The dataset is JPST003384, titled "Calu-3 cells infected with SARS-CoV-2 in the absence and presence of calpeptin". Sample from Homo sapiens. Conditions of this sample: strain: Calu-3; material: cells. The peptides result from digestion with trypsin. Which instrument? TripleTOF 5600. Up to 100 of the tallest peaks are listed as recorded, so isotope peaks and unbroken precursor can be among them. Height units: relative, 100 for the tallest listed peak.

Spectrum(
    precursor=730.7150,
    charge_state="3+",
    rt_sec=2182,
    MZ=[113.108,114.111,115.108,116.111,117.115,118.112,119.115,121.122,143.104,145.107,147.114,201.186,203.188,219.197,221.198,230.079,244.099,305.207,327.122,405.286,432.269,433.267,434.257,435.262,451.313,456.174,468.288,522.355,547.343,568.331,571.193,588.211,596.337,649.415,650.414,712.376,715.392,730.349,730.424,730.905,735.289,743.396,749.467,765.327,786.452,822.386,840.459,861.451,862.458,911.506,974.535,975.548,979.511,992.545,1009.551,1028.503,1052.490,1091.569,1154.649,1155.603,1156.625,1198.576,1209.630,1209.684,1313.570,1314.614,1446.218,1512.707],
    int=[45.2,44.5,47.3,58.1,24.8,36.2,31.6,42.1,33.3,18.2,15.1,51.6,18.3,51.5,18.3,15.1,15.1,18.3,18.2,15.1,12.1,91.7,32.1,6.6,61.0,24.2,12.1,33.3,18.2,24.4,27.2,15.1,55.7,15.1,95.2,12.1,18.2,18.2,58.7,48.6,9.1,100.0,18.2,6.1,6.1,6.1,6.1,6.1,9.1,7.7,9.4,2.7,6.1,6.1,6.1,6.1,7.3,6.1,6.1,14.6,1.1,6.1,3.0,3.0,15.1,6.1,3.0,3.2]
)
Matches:
1) (itraq8)-QYFPNDEDQVGAAK(itraq8), 0.99
PTMs: an iTRAQ 8-plex tag on the N-terminus and an iTRAQ 8-plex tag on K14
Formula: C83[13C]14H148N24[15N]2O31
Backbone bonds with an ion: 10 of 13
Taxon: Homo sapiens
Residues the ladder does not order: N5-E7, G11-A12
Peaks accounted for: 743.40 (b3), 650.41 (y4), 433.27 (b1), 451.31 (y1), 116.11 (reporter ion), 596.34 (b2), 115.11 (reporter ion), 113.11 (reporter ion), 114.11 (reporter ion), 121.12 (reporter ion), 118.11 (reporter ion), 522.36 (y2), 119.12 (reporter ion), 117.12 (reporter ion), 568.33 (a2), 456.17 (int. PNDE), 749.47 (y5), 230.08 (int. ND), 1313.57 (b8), 1052.49 (b6-NH3), 840.46 (b4), 1198.58 (b7)